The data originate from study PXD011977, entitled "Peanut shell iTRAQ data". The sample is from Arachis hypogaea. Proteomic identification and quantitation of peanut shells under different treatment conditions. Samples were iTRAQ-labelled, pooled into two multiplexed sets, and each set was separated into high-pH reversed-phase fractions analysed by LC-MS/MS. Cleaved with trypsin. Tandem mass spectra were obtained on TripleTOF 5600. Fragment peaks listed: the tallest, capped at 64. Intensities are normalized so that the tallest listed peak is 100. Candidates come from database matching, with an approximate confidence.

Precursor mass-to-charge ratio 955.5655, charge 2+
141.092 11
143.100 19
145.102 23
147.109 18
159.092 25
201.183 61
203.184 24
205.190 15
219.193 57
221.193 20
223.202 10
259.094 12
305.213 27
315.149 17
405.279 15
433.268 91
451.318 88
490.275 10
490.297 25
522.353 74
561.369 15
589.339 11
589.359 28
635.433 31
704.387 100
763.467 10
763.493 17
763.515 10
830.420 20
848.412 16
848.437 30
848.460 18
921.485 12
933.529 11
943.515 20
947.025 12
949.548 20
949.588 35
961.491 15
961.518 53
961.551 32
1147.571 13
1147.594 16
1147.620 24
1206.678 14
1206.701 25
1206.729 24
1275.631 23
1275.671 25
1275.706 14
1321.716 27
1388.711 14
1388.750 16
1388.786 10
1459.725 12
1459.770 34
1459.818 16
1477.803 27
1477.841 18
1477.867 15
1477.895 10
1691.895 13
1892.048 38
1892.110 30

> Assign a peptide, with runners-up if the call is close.
[+304.2054]-QGVDGSIWQLAK[+304.2054] (99%)

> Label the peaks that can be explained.
b4+ (704.387); b1+ (433.268); y1+ (451.318); y2+ (522.353); b7+ (961.518); y5+ (949.588); b11+ (1459.770); y3+ (635.433); b6+ (848.437); b3+ (589.359); y9+ (1321.716); cleaved tag (305.213); imm(W) (159.092); b2+ (490.297); b9+ (1275.671); y8+ (1206.701); b7-H2O+ (943.515); b6-H2O+ (830.420); y11+ (1477.841); y4+ (763.493); b10+ (1388.750); y11-H2O+ (1459.818); b8+ (1147.594); a1+ (405.279); a3+ (561.369); p-NH3++ (947.025); a7+ (933.529)

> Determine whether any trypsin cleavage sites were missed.
No.

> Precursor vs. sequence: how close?
The calculated m/z is 955.5514, so the error is +14.7 ppm.

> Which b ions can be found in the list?
b1, b2, b3, b4, b6, b7, b8, b9, b10 and b11.